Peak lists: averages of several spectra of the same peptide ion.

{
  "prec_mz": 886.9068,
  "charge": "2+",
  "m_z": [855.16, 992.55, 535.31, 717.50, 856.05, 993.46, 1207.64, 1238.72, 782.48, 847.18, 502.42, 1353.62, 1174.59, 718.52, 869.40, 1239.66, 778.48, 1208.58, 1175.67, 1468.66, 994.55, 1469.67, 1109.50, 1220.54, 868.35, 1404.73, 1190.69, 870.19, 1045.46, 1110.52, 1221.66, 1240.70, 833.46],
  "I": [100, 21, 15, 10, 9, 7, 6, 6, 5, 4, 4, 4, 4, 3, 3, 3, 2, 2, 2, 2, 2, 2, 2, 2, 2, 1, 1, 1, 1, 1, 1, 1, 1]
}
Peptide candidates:
* [+304.2054]-DDENVN[+0.9840]SQPFM[+15.9949]R (toss-up, 60%)
* [+304.2054]-DDEN[+0.9840]VNSQPFM[+15.9949]R (long shot, 20%)
* [+304.2054]-DDENVNSQ[+0.9840]PFM[+15.9949]R (long shot, 20%)
Assigned peaks, taking the likeliest candidate: 1238.72: y10 | 1353.62: y11 +D | 535.31: b2 +[+304.2054]-DD | 778.48: b4 +EN | 992.55: b6 +VN[+0.9840] | 1207.64: b8 +SQ | 993.46: b6 iso1 | 1208.58: b8 iso1 | 1239.66: y10 iso1

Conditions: The sample was taken from Arabidopsis thaliana. How were the ions fragmented? By CID. Fragment masses are of low resolution, good to about 0.5 m/z.